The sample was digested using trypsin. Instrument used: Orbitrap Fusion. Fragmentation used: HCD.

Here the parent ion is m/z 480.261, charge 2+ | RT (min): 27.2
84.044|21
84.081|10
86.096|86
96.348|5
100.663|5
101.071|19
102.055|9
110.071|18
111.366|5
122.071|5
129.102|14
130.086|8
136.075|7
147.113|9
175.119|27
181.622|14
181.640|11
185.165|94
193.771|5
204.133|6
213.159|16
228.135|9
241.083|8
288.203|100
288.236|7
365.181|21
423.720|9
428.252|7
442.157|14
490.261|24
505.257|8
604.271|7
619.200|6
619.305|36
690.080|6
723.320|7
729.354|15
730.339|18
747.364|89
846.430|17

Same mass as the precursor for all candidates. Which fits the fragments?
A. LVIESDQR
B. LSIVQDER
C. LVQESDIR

Chosen: C (LVQESDIR). How many b and y ions match? 5 for A, 3 for B and 8 for C.

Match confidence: 0.99
Interpreted peaks: 175.119: y1 | 288.203: y2 | 490.261: y4 | 619.305: y5 | 747.364: y6 | 846.430: y7 | 423.720: y7 2+ | 213.159: b2 | 729.354: y6-H2O | 730.339: y6-NH3 | 365.181: y6-H2O 2+ | 185.165: a2 | 228.135: int. VQ | 84.044: Imm-E-H2O | 86.096: Imm-L/I | 101.071: Imm-Q | 102.055: Imm-E